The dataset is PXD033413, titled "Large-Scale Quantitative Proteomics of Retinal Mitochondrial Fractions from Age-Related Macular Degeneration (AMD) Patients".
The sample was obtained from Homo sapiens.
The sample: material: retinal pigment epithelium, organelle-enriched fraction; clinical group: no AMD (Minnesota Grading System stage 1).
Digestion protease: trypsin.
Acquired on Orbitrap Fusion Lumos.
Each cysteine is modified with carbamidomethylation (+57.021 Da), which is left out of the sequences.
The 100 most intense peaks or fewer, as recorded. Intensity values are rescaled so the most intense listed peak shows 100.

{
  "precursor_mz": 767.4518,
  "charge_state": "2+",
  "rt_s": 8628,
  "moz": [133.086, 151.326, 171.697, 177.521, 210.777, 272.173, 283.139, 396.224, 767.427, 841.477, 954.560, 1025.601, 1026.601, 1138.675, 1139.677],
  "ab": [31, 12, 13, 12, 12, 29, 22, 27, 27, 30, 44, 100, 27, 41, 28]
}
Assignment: GPQLLALVEEVLPR
ID confidence: highly likely
Modifications: none
Calculated monoisotopic mass: 1532.8926 Da
Error: -2.3 ppm
Intensity explained: 76%
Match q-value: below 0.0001
From protein: Podocalyxin-like protein 2 (PODXL2, Q9NZ53)
Location: 410-423
Precursor neutral mass: 1532.889 Da
Order taken from the database: G1-Q3, V8-L12, P13-R14
Marked peaks:
272.173  y2
283.139  b3
396.224  b4
841.477  y7
954.560  y8
1025.601  y9
1026.601  y9 iso1
1138.675  y10
1139.677  y10 iso1